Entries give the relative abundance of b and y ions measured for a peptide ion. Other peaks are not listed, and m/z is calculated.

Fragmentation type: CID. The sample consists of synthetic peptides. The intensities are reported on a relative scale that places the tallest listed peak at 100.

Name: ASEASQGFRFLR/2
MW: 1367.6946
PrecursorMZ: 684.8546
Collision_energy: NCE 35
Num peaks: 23
288.12 9 b3+
359.16 4 b4+
398.23 3 y6++
435.27 15 y3+
446.19 2 b5+
462.26 4 y7++
467.72 4 b9++
505.78 4 y8++
541.30 100 y9++
574.25 12 b6+
591.37 3 y4+
597.80 5 b11++
605.82 10 y10++
631.27 3 b7+
649.34 7 y11++
738.44 1 y5+
778.34 44 b8+
795.46 4 y6+
923.52 2 y7+
934.44 12 b9+
1010.55 2 y8+
1081.59 7 y9+
1194.59 33 b11+

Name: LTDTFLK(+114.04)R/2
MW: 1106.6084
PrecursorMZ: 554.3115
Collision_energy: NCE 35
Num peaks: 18
175.12 8 y1+
215.14 18 b2+
330.17 10 b3+
339.21 4 y4++
389.73 6 y5++
417.26 59 y2+
431.21 24 b4+
447.25 42 y6++
467.26 4 b7++
497.77 77 y7++
530.34 100 y3+
578.28 26 b5+
677.41 57 y4+
691.37 15 b6+
778.46 34 y5+
893.48 68 y6+
933.50 14 b7+
994.53 5 y7+

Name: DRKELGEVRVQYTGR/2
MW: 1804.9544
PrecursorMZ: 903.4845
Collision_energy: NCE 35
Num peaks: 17
400.23 2 b3+
529.27 2 b4+
554.30 5 y9++
639.35 1 y11++
642.36 1 b5+
699.38 2 b6+
723.38 4 y6+
737.39 2 b12++
767.92 20 y13++
816.43 56 b14++
828.42 14 b7+
845.97 100 y14++
879.48 4 y7+
978.55 9 y8+
1277.70 5 y11+
1534.83 2 y13+
1631.85 2 b14+

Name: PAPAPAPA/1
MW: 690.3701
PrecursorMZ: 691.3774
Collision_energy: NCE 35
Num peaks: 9
266.15 5 b3+
337.19 45 b4+
355.20 40 y4+
426.23 2 y5+
434.24 3 b5+
505.28 59 b6+
523.29 100 y6+
594.32 5 y7+
602.33 6 b7+

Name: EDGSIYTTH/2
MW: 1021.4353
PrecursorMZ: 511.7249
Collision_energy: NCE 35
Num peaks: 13
156.08 3 y1+
245.08 2 b2+
257.12 8 y2+
358.17 51 y3+
389.13 2 b4+
389.69 3 y7++
447.20 1 y8++
502.21 48 b5+
521.24 100 y4+
634.32 25 y5+
665.28 2 b6+
721.35 2 y6+
778.37 7 y7+

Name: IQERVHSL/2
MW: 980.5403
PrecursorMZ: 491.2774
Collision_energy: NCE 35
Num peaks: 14
219.13 16 y2+
242.15 8 b2+
356.19 8 y3+
371.19 4 b3+
382.21 53 b6++
425.73 100 b7++
434.74 80 y7++
455.26 4 y4+
527.29 4 b4+
611.36 8 y5+
626.36 12 b5+
740.40 29 y6+
763.42 31 b6+
868.46 6 y7+